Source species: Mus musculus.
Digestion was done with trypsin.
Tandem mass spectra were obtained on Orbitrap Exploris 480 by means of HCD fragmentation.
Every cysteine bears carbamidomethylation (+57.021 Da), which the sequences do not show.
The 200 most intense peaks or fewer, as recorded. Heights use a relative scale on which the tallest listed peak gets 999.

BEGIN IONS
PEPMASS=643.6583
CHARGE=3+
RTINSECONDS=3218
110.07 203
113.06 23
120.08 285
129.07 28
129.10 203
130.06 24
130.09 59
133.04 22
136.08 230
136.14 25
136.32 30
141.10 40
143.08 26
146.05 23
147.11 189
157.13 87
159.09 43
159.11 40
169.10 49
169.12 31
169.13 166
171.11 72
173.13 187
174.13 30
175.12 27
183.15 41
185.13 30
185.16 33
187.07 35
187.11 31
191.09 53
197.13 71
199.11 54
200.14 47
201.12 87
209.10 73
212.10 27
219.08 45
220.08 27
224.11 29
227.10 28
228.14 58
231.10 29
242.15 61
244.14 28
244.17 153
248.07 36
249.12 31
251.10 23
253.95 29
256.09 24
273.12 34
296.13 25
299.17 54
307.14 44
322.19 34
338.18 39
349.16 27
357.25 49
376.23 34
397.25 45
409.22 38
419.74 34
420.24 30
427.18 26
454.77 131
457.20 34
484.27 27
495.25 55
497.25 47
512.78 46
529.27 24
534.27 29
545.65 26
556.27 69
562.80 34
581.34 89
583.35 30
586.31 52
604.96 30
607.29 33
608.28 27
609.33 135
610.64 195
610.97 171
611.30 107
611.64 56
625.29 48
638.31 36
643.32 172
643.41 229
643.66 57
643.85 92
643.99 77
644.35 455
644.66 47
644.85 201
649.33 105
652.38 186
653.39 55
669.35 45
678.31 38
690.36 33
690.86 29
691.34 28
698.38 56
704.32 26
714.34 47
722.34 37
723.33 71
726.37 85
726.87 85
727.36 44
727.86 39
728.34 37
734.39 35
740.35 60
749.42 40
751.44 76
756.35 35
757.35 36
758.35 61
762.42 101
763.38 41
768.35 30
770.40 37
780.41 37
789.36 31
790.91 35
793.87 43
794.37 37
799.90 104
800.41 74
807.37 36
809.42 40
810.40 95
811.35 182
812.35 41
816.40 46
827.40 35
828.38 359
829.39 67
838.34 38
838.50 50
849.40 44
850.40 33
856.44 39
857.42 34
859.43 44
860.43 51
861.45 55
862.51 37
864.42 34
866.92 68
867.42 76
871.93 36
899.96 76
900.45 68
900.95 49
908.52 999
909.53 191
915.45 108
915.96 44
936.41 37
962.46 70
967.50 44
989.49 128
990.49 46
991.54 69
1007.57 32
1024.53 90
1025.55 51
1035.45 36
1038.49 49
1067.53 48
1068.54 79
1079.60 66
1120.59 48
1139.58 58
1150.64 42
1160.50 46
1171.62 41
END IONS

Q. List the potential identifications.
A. {"VPTEETTFGESVASHLPK": "very high"}

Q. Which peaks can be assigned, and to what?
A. 110.07 (Imm-H) | 120.08 (Imm-F) | 129.10 (y1-H2O) | 130.09 (y1-NH3) | 147.11 (y1) | 169.13 (a2) | 197.13 (b2) | 244.17 (y2) | 296.13 (int. ASH) | 338.18 (int. SHL) | 357.25 (y3) | 376.23 (y7(2+)) | 409.22 (int. ASHL) | 419.74 (y8(2+)) | 457.20 (int. PTEE) | 484.27 (y9(2+)) | 512.78 (y10(2+)) | 556.27 (b5) | 581.34 (y5) | 586.31 (y11(2+)) | 610.64 (y17(3+)) | 610.97 (y17(3+)+i) | 611.30 (y17(3+)+2i) | 611.64 (y17(3+)+3i) | 643.66 (prec(3+)) | 643.99 (prec(3+)+i) | 652.38 (y6) | 653.39 (y6+i) | 740.35 (b7-H2O) | 751.44 (y7) | 758.35 (b7) | 816.40 (y15(2+)) | 866.92 (y16(2+)) | 867.42 (y16(2+)+i) | 915.45 (y17(2+)) | 915.96 (y17(2+)+i) | 962.46 (b9) | 1024.53 (y10) | 1160.50 (b11-H2O) | 1171.62 (y11)